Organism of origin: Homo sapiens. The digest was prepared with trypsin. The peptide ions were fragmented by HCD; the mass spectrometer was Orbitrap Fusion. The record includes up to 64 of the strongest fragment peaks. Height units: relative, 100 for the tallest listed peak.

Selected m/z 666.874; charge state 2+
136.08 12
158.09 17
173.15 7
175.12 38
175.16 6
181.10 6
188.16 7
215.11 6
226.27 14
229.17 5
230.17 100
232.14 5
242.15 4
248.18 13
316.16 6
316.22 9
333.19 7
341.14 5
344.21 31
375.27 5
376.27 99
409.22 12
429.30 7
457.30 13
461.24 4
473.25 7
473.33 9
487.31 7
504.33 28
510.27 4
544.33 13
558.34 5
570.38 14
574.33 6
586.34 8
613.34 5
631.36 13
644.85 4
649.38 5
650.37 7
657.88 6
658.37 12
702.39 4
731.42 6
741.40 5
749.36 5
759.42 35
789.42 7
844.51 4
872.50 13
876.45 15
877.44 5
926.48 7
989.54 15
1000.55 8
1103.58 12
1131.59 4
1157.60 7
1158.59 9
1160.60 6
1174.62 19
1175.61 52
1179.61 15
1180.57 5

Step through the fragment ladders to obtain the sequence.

With m/z 666.874 and charge 2+, the precursor has a neutral mass of 1331.733 Da.

y ladder, starting at 19.018 for water plus a proton, read from the C-terminus:
y1 175.12: +156.10 = R
y2 232.14: +57.02 = G
y3 333.19: +101.05 = T
y4 461.24: +128.05 = Q
y5 574.33: +113.09 = L/I
y6 702.39: +128.06 = Q
y7 789.42: +87.03 = S
y8 876.45: +87.03 = S
y9 989.54: +113.09 = L/I
MH+ - last y ion: 343.20 = N with the terminal +229.16

b ions read from the N-terminal end; the starting point is a proton (1.007):
b1 344.21: +343.20 = N with the terminal +229.16
b2 457.30: +113.09 = L/I
b3 544.33: +87.03 = S
b4 631.36: +87.03 = S
b5 759.42: +128.06 = Q
b6 872.50: +113.08 = L/I
b7 1000.55: +128.05 = Q
Last b -> MH+ - H2O (whole peptide): 314.18 = a stretch that the mass alone does not identify

With a calculated mass of 1331.736 Da, [+229.1629]-NLSSQLQTGR is the matched peptide. The ladders do not distinguish L from I.

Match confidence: secure, 99%
Fragment annotation:
175.12: y1
232.14: y2
333.19: y3
461.24: y4
574.33: y5
702.39: y6
789.42: y7
876.45: y8
989.54: y9
344.21: b1
457.30: b2
544.33: b3
631.36: b4
759.42: b5
872.50: b6
1000.55: b7
158.09: y1-NH3
215.11: y2-NH3
316.16: y3-NH3
613.34: b4-H2O
741.40: b5-H2O
316.22: a1
429.30: a2
731.42: a5
844.51: a6
657.88: prec-H2O++
658.37: prec-NH3++
230.17: intact tag